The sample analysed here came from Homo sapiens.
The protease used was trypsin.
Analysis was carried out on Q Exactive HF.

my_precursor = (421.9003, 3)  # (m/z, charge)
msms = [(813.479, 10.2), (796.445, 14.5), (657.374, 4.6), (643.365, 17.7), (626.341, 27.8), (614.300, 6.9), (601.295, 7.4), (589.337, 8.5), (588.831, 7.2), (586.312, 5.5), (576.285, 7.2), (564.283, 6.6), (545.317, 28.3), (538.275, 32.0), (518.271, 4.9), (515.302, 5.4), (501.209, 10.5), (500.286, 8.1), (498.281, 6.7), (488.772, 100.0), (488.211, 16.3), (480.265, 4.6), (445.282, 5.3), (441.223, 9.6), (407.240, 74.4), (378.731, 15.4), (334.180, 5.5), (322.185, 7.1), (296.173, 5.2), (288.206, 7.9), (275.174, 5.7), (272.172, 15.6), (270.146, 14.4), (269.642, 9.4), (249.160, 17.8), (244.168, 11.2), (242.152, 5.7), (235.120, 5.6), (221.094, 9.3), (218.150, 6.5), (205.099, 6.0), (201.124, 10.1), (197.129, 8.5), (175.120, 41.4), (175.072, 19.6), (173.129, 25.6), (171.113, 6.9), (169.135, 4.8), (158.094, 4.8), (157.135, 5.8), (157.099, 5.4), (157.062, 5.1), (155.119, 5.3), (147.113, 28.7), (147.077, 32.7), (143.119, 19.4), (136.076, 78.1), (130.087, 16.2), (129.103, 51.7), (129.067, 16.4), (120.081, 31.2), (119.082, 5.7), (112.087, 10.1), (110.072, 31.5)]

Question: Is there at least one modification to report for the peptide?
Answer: The answer is no.

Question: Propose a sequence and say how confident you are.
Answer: SSLYGLGASRPR
P(correct): 99%

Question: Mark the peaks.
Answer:
| m/z | ion |
|---|---|
| 112.09 | immonium R-NH3 |
| 129.07 | int(GA) |
| 136.08 | immonium Y |
| 143.12 | int(GL-CO) |
| 147.08 | a2 |
| 157.06 | b2-H2O |
| 158.09 | y1-NH3 |
| 171.11 | int(GL) |
| 173.13 | int(SL-CO) |
| 175.07 | b2 |
| 175.12 | y1 |
| 201.12 | int(SL) |
| 221.09 | int(YG) |
| 242.15 | int(LGA) |
| 270.15 | b3-H2O |
| 272.17 | y2 |
| 322.19 | y6 2+ |
| 334.18 | int(LYG) |
| 378.73 | y7 2+ |
| 407.24 | y8 2+ |
| 480.27 | y9-NH3 2+ |
| 488.77 | y9 2+ |
| 498.28 | y4-NH3 |
| 515.30 | y4 |
| 545.32 | y10 2+ |
| 588.83 | y11 2+ |
| 589.34 | y11 2+ iso1 |
| 626.34 | y6-NH3 |
| 643.37 | y6 |
| 796.45 | y8-NH3 |
| 813.48 | y8 |

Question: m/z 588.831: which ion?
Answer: m/z 588.831 is identified as y11 2+, representing the last 11 residues (SLYGLGASRPR), charge 2+.

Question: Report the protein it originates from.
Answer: Keratin, type II cytoskeletal 7 (KRT7, P08729), residues 37 to 48.

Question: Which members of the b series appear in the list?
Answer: b2.